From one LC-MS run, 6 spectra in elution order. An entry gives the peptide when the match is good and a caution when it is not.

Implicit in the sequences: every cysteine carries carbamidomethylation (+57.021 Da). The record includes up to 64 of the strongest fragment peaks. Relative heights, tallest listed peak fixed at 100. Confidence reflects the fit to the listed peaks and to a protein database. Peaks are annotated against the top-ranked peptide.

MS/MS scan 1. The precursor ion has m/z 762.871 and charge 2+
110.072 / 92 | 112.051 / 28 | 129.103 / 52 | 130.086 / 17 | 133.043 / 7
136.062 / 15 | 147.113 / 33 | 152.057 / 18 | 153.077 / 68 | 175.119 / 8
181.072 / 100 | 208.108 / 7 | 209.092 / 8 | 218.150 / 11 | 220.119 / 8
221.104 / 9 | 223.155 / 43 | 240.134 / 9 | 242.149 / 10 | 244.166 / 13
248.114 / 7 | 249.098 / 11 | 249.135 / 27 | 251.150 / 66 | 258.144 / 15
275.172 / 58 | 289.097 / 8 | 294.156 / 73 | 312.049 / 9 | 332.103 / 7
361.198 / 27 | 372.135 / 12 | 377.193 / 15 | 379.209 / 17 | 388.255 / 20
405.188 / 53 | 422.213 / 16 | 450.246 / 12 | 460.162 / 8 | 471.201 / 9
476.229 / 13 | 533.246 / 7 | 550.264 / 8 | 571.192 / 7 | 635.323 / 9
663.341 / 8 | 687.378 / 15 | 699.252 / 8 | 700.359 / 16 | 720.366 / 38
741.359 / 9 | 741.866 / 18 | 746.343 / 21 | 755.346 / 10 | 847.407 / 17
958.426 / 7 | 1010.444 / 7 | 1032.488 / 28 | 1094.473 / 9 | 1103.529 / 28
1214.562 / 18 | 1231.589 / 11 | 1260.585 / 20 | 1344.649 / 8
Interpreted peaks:
110.072  immonium H
129.103  y1-H2O
130.086  y1-NH3
133.043  immonium C(cam)
147.113  y1
153.077  a1
181.072  b1
218.150  y2
242.149  internal-LQ
258.144  y3-NH3
275.172  y3
289.097  internal-QC
294.156  b2
332.103  internal-CGN
388.255  y4
405.188  b3-NH3
422.213  b3
460.162  internal-QCGN
476.229  b4-NH3
533.246  b5-NH3
687.378  y7
847.407  y8
1032.488  y10
1103.529  y11
1214.562  y12-NH3
1231.589  y12
Potential peptides:
1. (carb)-HLQAGQCGNQIGAK	about even
2. (carb)-HIQAGQCGNQIGAK	about even
The I/L forms fit the peaks equally well.

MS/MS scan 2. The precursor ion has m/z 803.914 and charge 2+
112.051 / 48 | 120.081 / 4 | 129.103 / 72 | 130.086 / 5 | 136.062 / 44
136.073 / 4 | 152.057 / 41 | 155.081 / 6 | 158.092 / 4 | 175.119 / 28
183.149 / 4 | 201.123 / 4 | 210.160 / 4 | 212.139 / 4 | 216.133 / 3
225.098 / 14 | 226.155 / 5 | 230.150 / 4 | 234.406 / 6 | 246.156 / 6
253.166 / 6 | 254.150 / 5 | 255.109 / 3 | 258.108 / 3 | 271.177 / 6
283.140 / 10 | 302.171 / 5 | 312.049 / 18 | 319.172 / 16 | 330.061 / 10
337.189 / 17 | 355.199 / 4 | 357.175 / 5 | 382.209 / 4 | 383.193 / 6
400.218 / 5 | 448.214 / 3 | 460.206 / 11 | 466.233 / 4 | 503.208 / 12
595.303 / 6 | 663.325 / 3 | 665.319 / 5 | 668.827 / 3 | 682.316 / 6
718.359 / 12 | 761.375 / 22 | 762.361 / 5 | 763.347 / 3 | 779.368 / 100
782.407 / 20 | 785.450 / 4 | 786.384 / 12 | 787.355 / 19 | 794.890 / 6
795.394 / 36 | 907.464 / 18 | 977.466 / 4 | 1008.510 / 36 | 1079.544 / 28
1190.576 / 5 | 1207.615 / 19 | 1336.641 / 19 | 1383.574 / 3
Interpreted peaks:
120.081  immonium F
158.092  y1-NH3
175.119  y1
212.139  internal-TK-H2O
226.155  internal-KP
230.150  internal-TK
253.166  b2-H2O
254.150  b2-NH3
258.108  internal-EQ
271.177  b2
319.172  y3
357.175  internal-VEQ
382.209  b3-H2O
383.193  b3-NH3
400.218  b3
448.214  y4
595.303  y11-H2O 2+
668.827  y12 2+
682.316  y6
718.359  y13 2+
779.368  y7
795.394  parent-NH3 2+
907.464  y8
1008.510  y9
1079.544  y10
1190.576  y11-NH3
1207.615  y11
1336.641  y12
Potential peptides:
1. (carb)-KVEQATKPSFESGR	almost certain

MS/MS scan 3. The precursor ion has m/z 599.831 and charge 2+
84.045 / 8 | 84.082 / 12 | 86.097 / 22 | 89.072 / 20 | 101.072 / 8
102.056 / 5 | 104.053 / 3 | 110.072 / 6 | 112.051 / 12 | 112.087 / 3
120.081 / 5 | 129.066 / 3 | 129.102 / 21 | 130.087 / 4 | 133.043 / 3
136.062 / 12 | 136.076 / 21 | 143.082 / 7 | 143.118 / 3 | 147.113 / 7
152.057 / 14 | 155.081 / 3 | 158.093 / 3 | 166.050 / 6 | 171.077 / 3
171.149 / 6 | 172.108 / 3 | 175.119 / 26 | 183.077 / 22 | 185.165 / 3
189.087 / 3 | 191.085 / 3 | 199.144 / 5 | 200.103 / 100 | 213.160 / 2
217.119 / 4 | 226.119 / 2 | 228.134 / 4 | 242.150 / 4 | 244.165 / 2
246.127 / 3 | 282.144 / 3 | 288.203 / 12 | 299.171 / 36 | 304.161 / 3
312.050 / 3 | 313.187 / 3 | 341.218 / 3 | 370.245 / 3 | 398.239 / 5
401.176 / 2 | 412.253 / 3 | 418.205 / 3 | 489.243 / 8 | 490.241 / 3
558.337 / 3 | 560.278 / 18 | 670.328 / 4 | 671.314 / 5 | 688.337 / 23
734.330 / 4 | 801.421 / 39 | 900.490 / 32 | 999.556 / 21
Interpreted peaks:
84.045  immonium E-H2O
86.097  immonium L/I
101.072  immonium Q
102.056  immonium E
112.087  immonium R-NH3
143.082  internal-AA
158.093  y1-NH3
171.149  internal-VV-CO
172.108  a2
175.119  y1
183.077  b2-NH3
185.165  internal-VL-CO
199.144  internal-VV
200.103  b2
213.160  internal-VL
228.134  internal-QV
242.150  internal-LQ
282.144  b3-NH3
299.171  b3
304.161  y2
313.187  internal-LQA
341.218  internal-VLQ
370.245  a4
398.239  b4
401.176  y3-NH3
412.253  internal-VLQA
418.205  y3
489.243  y4
560.278  y5
670.328  y6-H2O
671.314  y6-NH3
688.337  y6
801.421  y7
900.490  y8
999.556  y9
Potential peptides:
1. AQVVLQAANER	almost certain

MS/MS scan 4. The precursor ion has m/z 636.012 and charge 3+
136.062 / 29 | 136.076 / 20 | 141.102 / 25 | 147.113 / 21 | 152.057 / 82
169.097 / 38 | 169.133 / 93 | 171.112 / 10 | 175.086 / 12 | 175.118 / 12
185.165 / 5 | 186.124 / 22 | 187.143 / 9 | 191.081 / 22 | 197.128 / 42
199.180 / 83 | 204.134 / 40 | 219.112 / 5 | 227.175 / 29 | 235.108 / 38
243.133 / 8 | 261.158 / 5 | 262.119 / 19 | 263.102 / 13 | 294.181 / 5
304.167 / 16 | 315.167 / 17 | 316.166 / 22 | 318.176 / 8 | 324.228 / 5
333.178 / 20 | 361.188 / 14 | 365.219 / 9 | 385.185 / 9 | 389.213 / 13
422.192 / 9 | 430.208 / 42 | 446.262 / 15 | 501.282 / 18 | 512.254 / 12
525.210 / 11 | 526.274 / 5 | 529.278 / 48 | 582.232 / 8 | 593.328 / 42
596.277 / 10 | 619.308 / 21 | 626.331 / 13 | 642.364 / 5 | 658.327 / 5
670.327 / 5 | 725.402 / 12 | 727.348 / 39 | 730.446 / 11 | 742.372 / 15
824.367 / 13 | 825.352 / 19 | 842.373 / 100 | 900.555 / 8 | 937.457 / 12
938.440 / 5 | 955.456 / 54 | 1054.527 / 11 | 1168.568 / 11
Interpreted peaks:
147.113  y1
199.180  a2
227.175  b2
261.158  y2
294.181  internal-PVP
316.166  internal-PAF
318.176  y3
324.228  b3
361.188  internal-FNV
365.219  internal-PVPA
389.213  y4
430.208  internal-PAFN
526.274  y5
529.278  internal-PAFNV
596.277  y6-NH3
626.331  internal-PVPAFN
642.364  internal-PAFNVI
658.327  y13 2+
670.327  y7
727.348  y8
742.372  y15 2+
824.367  y9-H2O
825.352  y9-NH3
842.373  y9
937.457  y10-H2O
938.440  y10-NH3
955.456  y10
1054.527  y11
1168.568  y12
Potential peptides:
1. ILPVPAFNVIN(deam)GGSHAGNK	almost certain

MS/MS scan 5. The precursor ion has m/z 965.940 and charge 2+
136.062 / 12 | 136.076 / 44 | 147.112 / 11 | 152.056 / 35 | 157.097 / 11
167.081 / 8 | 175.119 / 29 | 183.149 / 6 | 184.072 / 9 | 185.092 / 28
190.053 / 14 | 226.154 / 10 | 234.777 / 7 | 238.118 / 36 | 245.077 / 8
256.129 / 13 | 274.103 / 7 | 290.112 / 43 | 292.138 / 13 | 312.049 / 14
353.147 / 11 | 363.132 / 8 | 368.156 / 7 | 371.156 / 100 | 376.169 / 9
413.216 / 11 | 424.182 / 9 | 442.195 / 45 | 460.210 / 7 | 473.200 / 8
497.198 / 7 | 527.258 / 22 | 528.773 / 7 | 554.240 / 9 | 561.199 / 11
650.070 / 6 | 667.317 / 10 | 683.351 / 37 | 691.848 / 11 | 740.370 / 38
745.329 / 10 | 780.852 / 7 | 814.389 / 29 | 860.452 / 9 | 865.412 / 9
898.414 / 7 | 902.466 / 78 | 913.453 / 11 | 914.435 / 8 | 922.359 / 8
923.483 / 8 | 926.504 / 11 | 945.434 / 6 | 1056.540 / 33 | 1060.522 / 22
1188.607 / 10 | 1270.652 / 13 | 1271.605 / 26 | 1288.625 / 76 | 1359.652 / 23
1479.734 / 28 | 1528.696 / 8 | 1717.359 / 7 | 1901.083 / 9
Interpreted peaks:
147.112  y1
184.072  b2-H2O
238.118  internal-APS-H2O
256.129  internal-APS
274.103  internal-SAD
368.156  b4-H2O
371.156  internal-PSAD
376.169  internal-PMF
413.216  y3
442.195  internal-PSADA
527.258  y4
683.351  y6
814.389  y7
865.412  y16 2+
913.453  y8
1060.522  y9
1271.605  y11-NH3
1288.625  y11
1359.652  y12
1528.696  y14-NH3
Potential peptides:
1. (carb)-SAPSADAPMFVMGVNHEK	almost certain

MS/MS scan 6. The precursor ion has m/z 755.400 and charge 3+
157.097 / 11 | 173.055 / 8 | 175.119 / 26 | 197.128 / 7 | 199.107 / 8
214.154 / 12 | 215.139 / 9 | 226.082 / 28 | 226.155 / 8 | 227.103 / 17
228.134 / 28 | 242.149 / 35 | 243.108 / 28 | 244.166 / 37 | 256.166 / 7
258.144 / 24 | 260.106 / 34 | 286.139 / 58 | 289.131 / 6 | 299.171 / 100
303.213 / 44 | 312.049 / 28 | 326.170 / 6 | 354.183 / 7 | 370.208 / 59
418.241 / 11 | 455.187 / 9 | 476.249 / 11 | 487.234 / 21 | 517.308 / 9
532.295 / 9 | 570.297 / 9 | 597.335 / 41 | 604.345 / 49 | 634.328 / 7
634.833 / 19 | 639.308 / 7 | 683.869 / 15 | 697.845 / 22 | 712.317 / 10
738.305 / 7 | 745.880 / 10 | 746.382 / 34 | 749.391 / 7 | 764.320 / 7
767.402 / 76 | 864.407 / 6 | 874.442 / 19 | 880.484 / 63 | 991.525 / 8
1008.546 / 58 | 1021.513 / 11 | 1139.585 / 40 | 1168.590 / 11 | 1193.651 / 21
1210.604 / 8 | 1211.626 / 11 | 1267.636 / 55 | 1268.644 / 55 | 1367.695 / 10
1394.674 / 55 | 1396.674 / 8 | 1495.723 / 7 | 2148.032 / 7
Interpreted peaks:
228.134  internal-VGA
244.166  a3
256.166  internal-VVG
260.106  internal-GAM
303.213  y2
418.241  y3
517.308  y4
570.297  y9 2+
604.345  y5
634.328  y11 2+
683.869  y12 2+
749.391  b14 2+
767.402  y6
874.442  b16 2+
880.484  y7
991.525  y8-NH3
1008.546  y8
1139.585  y9
1210.604  y10
1267.636  y11
1268.644  y11 13C
Potential peptides:
1. ISAQ(deam)QNRVVGAMQLYSVDRK	less likely
2. ISAQQN(deam)RVVGAMQLYSVDRK	less likely
3. ISAQQ(deam)NRVVGAMQLYSVDRK	less likely
The doubt is over which residue is modified.

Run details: Species: Homo sapiens. Conditions of this sample: material: lung tissue; clinical group: lung squamous cell carcinoma tumor; method: label-free LC-MS/MS, Q Exactive, basic reversed-phase fractionation; fraction: bRPLC fraction 05. Peptide fragmentation: HCD.